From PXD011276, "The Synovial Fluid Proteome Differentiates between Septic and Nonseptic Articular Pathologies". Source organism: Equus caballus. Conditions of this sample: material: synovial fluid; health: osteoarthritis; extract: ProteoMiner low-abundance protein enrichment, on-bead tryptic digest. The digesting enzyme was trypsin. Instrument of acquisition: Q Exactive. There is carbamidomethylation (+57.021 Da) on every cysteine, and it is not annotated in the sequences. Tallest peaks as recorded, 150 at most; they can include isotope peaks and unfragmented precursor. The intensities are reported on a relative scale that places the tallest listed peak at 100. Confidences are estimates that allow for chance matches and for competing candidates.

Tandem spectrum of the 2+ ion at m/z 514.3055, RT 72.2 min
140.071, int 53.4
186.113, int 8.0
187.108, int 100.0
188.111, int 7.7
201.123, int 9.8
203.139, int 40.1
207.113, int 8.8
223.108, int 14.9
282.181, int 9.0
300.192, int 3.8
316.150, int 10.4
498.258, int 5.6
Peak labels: 187.108: b2, 300.192: b3, 282.181: b3-18, 201.123: internal SL, 316.150: internal LSD, 188.111: b2 13C
Rank 1: VSLLSDLLPA - outside chance
Neutral mass: 1026.596 Da